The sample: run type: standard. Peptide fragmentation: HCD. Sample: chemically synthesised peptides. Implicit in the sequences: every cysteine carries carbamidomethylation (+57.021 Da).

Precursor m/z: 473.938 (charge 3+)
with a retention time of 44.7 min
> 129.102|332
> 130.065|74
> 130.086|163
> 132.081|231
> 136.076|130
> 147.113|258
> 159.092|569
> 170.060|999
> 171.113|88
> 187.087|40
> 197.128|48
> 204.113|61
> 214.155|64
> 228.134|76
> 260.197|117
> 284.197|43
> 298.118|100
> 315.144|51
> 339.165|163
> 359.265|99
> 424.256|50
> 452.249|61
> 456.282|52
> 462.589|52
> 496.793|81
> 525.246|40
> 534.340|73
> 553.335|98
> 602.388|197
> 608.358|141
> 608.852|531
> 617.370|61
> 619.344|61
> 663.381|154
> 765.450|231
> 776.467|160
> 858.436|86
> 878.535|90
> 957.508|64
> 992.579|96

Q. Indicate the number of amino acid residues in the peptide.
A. Length: 11 residues.

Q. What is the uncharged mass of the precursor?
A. 1418.792 Da, calculated as (m/z − 1.00728) × 3.

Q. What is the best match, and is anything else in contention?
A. WQLNLYKDVLK
Est. probability: 0.99
Runners-up: none close

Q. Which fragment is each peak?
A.
147.113 → y1
260.197 → y2
359.265 → y3
602.388 → y5
765.450 → y6
878.535 → y7
992.579 → y8
496.793 → y8++
553.335 → y9++
617.370 → y10++
315.144 → b2
129.102 → y1-H2O
130.086 → y1-NH3
456.282 → y4-H2O
608.358 → y10-H2O++
608.852 → y10-NH3++
298.118 → b2-NH3
525.246 → b4-NH3
228.134 → internal LN
136.076 → imm. Y
159.092 → imm. W

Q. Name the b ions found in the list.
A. b2.

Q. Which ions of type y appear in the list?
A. y1, y2, y3, y5, y6, y7, y8, y9 and y10.

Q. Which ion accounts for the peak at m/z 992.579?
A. The ion y8 gives the peak at m/z 992.579; it corresponds to the last 8 residues (NLYKDVLK), charge 1+.